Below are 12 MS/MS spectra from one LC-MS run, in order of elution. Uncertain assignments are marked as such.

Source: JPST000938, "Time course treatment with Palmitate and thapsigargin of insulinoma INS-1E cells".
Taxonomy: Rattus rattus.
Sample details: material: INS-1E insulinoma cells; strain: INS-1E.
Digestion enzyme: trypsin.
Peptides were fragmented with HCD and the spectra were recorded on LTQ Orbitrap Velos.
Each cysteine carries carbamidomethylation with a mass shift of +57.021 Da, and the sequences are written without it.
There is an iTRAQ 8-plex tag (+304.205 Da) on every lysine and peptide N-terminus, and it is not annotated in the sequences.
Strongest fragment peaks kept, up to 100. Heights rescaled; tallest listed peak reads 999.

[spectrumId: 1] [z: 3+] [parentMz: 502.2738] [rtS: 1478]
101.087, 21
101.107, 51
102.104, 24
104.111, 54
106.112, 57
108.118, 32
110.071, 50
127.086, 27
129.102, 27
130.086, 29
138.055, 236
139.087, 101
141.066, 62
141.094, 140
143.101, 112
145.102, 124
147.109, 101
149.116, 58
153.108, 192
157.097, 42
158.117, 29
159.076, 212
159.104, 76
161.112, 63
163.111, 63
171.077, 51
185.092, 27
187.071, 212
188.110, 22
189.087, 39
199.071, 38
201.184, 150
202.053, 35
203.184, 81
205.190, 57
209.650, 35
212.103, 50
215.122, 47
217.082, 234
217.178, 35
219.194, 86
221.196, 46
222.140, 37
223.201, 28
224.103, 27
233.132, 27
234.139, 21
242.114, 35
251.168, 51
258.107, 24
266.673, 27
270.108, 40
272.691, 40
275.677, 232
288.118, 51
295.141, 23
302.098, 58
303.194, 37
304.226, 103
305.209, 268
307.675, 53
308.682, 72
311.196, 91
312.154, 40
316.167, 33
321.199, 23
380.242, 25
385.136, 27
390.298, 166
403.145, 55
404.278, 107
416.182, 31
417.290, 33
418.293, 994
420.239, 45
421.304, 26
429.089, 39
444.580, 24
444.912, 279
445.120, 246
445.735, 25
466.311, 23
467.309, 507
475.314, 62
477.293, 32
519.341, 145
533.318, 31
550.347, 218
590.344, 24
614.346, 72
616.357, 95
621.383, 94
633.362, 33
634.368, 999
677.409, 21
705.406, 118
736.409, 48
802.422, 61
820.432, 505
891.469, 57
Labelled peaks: no ion series assigned
Best candidate: no confident match

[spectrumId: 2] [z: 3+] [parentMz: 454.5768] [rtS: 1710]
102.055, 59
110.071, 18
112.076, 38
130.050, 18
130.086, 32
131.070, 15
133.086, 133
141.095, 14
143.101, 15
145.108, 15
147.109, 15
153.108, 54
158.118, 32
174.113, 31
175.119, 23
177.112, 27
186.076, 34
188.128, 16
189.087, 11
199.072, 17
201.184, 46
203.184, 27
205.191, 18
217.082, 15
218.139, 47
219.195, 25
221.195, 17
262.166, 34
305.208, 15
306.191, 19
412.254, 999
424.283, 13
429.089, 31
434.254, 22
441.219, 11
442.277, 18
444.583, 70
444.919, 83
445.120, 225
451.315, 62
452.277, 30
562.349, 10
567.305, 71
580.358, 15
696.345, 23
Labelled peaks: no ion series assigned
Best candidate: no peptide assigned

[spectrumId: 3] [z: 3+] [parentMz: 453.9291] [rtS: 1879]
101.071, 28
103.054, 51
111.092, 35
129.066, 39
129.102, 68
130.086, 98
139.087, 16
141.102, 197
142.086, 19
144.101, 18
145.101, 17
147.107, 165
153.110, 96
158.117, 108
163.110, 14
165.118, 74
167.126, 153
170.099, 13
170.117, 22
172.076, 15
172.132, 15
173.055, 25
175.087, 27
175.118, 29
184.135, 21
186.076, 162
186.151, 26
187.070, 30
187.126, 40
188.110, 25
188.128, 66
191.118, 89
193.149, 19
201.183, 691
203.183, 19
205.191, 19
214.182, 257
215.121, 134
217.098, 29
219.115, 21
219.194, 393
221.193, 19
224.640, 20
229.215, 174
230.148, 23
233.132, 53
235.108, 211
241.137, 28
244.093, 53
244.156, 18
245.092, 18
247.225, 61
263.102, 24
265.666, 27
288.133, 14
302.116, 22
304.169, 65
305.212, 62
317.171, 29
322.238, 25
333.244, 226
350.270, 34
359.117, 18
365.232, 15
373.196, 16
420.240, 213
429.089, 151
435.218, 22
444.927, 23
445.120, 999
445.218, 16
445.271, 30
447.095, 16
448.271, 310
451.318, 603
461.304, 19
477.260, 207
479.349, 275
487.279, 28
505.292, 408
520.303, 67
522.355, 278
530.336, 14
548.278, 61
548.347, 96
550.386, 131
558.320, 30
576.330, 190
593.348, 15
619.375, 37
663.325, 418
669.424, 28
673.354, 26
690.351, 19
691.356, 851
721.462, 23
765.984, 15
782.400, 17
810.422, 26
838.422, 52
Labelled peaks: no ion series assigned
Best candidate: unidentified

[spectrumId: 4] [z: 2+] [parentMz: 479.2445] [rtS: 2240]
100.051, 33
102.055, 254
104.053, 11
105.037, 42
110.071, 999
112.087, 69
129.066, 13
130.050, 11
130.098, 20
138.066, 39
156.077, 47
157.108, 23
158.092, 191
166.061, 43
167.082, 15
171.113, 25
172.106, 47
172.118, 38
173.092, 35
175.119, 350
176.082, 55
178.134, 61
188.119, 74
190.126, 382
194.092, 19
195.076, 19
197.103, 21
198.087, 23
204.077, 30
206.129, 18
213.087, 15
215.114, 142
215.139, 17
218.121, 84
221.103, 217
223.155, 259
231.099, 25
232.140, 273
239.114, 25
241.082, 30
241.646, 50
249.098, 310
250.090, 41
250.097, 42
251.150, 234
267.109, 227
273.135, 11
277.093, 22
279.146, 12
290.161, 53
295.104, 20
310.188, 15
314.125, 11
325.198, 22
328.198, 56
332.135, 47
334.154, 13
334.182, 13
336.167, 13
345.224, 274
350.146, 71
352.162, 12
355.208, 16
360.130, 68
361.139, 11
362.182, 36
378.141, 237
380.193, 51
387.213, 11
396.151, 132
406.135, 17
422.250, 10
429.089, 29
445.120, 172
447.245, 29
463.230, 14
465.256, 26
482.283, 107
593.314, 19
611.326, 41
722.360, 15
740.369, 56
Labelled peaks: no ion series assigned
Best candidate: unassigned

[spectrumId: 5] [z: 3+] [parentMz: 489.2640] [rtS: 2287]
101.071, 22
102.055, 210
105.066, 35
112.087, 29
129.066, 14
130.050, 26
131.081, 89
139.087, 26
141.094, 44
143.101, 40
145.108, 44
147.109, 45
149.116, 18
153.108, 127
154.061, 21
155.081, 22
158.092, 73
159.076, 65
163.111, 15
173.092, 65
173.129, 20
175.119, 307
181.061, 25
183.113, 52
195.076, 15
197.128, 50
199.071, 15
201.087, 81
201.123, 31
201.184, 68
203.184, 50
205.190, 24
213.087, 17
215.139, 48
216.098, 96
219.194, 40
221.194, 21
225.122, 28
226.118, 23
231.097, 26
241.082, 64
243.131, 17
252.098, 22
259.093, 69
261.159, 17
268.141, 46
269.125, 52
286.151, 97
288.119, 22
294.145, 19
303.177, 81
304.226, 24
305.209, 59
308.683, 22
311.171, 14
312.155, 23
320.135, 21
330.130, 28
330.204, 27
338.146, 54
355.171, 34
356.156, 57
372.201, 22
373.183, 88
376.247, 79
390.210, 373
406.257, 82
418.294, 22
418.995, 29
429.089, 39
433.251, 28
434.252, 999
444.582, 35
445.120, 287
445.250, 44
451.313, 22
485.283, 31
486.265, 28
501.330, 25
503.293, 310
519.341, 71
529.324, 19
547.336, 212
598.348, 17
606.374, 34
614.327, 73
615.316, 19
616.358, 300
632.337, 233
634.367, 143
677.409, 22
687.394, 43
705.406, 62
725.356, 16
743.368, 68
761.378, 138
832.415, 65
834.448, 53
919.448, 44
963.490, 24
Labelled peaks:
y1 +R 175.119
y2 +Q 303.177
y3 +S 390.210
y4 +L 503.293
y5 +E 632.337
y6 +E 761.378
y7 +A 832.415
y8 +S 919.448
b1 +E 434.252
b2 +L 547.336
b3 +S 634.367
b4 +A 705.406
b5 +E 834.448
b6 +E 963.490
y1-NH3 158.092
y2-NH3 286.151
y3-H2O 372.201
y3-NH3 373.183
y4-H2O 485.283
y4-NH3 486.265
y5-H2O 614.327
y6-H2O 743.368
b2-H2O 529.324
b3-H2O 616.358
b4-H2O 687.394
a1 406.257
a2 519.341
a3 606.374
a4 677.409
internal-SA-CO 131.081
internal-SA 159.076
internal-AE-CO 173.092
internal-LS-CO 173.129
internal-LS-H2O 183.113
internal-AE 201.087
internal-LS 201.123
internal-EL-CO 215.139
internal-SQ 216.098
internal-EL-H2O 225.122
internal-EE-CO 231.097
internal-EE-H2O 241.082
internal-EL 243.131
internal-EE 259.093
internal-SAE 288.119
internal-AEE 330.130
immonium Q 101.071
immonium E 102.055
immonium R-NH3 112.087
intact tag 305.209
Best candidate: ELSAEELSQR
P(correct): 0.99
Elemental formula: C54[13C]7H104N17[15N]O23
Cleavages seen: 9 of 9
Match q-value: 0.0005

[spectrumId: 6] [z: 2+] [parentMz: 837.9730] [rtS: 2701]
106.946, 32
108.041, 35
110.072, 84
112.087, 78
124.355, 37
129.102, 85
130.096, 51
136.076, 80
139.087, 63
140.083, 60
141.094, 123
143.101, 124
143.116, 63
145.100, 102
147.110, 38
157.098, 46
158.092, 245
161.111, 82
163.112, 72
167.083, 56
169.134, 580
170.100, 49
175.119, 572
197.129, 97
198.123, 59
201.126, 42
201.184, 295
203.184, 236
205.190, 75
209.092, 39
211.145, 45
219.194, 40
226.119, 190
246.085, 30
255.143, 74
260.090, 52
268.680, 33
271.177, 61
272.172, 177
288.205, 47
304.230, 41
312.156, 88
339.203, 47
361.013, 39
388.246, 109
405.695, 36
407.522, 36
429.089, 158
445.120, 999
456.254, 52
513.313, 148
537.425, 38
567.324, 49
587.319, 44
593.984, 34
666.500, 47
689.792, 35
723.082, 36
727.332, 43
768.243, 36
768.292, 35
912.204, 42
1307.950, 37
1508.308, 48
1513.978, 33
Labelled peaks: no ion series assigned
Best candidate: not identified

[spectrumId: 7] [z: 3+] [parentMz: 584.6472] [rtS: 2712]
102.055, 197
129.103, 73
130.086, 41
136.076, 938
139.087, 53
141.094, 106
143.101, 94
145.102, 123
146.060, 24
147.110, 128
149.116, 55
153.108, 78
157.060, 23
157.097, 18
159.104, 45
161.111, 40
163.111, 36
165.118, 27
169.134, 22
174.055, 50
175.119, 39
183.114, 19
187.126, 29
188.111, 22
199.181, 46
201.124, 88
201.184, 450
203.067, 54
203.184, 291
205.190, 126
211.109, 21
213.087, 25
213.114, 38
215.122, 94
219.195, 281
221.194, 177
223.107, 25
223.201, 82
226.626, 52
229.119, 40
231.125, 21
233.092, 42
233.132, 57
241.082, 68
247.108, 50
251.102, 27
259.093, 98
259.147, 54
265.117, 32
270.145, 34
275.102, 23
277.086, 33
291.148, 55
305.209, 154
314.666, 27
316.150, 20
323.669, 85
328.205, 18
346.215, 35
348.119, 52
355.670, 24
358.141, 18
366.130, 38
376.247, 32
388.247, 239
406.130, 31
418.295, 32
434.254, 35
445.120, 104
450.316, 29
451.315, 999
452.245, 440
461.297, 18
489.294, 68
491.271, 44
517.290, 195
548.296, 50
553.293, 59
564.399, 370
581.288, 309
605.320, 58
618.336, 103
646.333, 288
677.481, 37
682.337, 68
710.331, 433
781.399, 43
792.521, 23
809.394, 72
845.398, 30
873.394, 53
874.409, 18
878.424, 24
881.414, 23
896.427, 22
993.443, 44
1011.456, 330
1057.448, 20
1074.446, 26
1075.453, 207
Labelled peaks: no ion series assigned
Best candidate: no confident match

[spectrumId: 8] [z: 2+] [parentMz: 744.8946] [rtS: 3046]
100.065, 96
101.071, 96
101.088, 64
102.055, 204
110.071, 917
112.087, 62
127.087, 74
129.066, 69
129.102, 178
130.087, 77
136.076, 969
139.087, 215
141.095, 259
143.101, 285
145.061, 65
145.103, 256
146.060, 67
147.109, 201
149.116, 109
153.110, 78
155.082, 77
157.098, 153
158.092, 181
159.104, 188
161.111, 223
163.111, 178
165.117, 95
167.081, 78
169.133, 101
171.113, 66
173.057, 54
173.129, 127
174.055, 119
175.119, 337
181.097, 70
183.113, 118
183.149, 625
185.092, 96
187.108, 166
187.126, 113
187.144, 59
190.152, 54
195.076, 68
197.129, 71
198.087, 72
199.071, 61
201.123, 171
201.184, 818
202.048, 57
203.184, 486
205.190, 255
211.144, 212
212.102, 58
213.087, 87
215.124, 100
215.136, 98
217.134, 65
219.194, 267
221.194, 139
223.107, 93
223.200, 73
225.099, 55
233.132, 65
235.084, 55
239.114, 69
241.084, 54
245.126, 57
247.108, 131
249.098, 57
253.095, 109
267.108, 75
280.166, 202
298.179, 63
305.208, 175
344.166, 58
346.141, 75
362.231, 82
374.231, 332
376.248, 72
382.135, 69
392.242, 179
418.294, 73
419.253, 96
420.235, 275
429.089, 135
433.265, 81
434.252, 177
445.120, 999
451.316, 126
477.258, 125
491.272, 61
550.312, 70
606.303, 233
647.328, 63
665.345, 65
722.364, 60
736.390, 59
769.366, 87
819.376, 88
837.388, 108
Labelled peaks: no ion series assigned
Best candidate: none found

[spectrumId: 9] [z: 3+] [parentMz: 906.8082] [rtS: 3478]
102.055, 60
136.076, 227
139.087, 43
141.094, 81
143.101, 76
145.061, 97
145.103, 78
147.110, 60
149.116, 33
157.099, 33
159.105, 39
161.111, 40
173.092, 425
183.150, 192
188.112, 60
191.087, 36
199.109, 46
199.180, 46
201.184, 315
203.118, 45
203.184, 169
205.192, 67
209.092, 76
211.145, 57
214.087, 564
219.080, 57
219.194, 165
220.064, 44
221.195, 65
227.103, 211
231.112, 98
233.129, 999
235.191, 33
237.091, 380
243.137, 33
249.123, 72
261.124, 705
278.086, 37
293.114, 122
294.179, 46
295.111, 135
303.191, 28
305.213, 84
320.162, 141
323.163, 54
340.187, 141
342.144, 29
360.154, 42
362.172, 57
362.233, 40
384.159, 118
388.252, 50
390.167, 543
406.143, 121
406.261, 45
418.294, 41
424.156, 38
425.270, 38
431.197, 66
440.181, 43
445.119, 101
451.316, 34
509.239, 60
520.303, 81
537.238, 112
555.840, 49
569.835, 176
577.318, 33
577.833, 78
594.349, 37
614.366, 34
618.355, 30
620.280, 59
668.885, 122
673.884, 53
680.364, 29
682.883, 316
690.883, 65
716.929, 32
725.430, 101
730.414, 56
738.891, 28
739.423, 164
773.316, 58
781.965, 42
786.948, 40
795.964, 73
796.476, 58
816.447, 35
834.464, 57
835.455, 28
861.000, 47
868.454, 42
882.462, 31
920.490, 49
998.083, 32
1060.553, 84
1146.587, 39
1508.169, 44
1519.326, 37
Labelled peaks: no ion series assigned
Best candidate: no reliable match

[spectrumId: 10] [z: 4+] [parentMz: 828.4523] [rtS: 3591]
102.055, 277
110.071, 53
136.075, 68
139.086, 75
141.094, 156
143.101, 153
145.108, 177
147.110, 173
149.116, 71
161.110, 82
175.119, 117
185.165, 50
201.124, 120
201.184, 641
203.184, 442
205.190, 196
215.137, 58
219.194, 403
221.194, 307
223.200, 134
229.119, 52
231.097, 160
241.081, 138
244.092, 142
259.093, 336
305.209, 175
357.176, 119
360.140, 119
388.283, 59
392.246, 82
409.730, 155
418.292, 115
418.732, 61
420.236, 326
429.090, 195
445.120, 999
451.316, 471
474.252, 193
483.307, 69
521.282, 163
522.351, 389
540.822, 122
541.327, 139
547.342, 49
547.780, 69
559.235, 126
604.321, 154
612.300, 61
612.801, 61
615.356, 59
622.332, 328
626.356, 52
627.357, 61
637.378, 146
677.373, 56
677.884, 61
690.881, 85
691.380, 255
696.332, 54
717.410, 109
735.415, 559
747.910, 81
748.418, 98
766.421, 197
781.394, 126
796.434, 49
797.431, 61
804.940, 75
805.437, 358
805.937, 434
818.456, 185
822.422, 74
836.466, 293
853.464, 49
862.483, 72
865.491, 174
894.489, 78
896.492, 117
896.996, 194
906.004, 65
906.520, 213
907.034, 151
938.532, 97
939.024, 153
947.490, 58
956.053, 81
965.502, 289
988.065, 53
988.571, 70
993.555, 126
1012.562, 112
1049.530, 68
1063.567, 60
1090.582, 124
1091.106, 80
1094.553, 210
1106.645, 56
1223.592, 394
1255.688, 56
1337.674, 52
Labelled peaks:
y1 +K 451.316
y2 +A 522.351
y3 +D 637.378
y4 +E 766.421
y5 +V 865.491
y6 +F 1012.562
y9^2 +M(ox)NK 853.464
y11^2 +GL 938.532
y12^2 +V 988.065
b1 +S 392.246
b2 +E 521.282
b3 +T 622.332
b4 +I 735.415
b5 +T 836.466
b6 +E 965.502
b7 +E 1094.553
b8 +E 1223.592
b18^2 1337.674
y4-H2O 748.418
y11-CH4SO^2 906.520
y12-CH4SO^2 956.053
b3-H2O 604.321
b4-H2O 717.410
b5-H2O 818.456
b6-H2O 947.490
internal-TEE 360.140
immonium E 102.055
intact tag 305.209
y11-CH4SO^2 iso1 907.034
y11^2 iso1 939.024
y12^2 iso1 988.571
Best candidate: SETITEEELVGLM(ox)NKFVEDAK
P(correct): 0.99
Elemental formula: C124[13C]21H240N33[15N]3O48S
Cleavages seen: 17 of 20
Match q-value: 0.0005

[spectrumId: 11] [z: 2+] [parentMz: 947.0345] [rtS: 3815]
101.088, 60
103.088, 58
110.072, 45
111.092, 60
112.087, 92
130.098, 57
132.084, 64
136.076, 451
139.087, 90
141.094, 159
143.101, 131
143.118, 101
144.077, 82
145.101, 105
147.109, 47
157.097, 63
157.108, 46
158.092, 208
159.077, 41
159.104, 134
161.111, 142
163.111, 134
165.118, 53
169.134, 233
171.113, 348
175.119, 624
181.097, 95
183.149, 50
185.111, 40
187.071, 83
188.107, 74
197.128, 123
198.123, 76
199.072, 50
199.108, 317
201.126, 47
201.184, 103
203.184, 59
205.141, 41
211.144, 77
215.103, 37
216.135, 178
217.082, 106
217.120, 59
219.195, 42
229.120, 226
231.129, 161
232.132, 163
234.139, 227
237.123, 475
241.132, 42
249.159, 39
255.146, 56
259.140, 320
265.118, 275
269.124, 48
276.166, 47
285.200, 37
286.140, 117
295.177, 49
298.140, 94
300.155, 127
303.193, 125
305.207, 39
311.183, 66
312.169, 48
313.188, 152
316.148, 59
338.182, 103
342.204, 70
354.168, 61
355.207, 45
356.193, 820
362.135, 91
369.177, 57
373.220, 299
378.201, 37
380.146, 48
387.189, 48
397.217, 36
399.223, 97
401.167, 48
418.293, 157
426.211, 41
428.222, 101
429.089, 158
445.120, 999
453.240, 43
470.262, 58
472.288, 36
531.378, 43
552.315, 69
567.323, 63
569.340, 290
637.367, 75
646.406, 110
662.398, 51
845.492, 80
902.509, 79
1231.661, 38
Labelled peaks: no ion series assigned
Best candidate: no reliable match

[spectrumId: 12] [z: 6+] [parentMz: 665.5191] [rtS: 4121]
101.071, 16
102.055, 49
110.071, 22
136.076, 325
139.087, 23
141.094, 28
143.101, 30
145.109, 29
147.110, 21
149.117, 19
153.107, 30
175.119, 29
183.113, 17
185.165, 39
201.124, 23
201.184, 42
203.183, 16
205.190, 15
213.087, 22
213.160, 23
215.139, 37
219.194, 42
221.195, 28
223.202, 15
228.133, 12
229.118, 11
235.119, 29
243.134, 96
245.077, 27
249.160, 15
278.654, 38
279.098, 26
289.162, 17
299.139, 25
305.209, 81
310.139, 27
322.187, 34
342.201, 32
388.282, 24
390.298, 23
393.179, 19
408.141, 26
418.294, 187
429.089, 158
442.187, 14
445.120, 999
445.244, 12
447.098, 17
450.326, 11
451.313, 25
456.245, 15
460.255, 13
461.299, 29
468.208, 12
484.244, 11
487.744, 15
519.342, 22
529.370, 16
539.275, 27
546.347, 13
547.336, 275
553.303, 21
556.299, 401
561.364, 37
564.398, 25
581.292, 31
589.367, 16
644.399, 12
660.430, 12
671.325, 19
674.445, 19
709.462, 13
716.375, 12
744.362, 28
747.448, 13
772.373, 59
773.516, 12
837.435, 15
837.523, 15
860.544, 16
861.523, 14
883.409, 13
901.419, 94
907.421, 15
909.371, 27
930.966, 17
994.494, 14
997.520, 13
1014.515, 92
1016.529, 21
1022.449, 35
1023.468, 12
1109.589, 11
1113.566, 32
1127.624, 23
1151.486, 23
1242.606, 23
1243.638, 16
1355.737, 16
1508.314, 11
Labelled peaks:
y1 +R 175.119
y2 +F 322.187
y4 +PH 556.299
y4^2 278.654
y5 +D 671.325
y6 +T 772.373
y7 +E 901.419
y9 +VL 1113.566
y10 +E 1242.606
b1 +I 418.294
b2 +E 547.336
b3 +P 644.399
b8 1127.624
y4-NH3 539.275
y7-H2O 883.409
a1 390.298
a2 519.342
internal-PPD 310.139
internal-VIE 342.201
internal-YDE 408.141
internal-PPDTG 468.208
internal-PDTGL 484.244
internal-PPDTGL 581.292
internal-KQV 660.430
internal-LKQ 674.445
internal-YLK 709.462
internal-LKQV 773.516
internal-YLKQ 837.523
immonium Q 101.071
immonium E 102.055
immonium H 110.071
immonium Y 136.076
intact tag 305.209
Best candidate: IEPPDTGLYYDEYLKQVIEVLETDPHFR
P(correct): 0.99
Elemental formula: C170[13C]14H279N41[15N]2O55
Cleavages seen: 12 of 27
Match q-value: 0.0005
Source protein: Nucleobindin-2 (Nucb2, Q9JI85)